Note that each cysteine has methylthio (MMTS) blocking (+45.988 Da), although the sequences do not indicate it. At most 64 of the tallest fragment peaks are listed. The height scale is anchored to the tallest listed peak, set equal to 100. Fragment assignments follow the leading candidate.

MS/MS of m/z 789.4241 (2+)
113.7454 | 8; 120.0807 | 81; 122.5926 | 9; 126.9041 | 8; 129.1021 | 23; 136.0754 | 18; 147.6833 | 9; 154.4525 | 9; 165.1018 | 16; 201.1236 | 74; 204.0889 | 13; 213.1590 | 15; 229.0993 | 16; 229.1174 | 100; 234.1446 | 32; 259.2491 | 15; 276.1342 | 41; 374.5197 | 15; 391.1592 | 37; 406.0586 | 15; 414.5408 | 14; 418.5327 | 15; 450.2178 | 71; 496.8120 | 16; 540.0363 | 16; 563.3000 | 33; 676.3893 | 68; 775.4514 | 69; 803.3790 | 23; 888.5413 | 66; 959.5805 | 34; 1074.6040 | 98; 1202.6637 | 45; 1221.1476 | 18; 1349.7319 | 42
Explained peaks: y(2) = 234.1446; y(4) = 450.2178; y(5) = 563.3000; y(6) = 676.3893; y(7) = 775.4514; y(8) = 888.5413; y(9) = 959.5805; y(10) = 1074.6040; y(11) = 1202.6637; y(12) = 1349.7319; b(2) = 229.1174; b(7) = 803.3790; y(1)-H2O = 129.1021; a(2) = 201.1236; internal LV = 213.1590; internal FQ = 276.1342; internal FQD = 391.1592; Imm-F = 120.0807
Top candidate: VEFQDALVLLSESK
Assignment confidence: high, 99%
Also possible: nothing close
Mods: none
Chemical formula: C71H116N16O24
Calculated mass: 1576.8348 Da
Mass error: -0.8 ppm
Explained intensity: 80%
Cleavages seen: 10 of 13
Precursor neutral mass: 1576.834 Da
Residues whose order the peaks leave open: V1-E2, S11-E12, S13-K14

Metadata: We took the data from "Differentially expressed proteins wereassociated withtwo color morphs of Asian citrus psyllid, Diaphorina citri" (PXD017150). Species of origin: Diaphorina citri. enzyme=trypsin. Mass spectrometer: Q Exactive.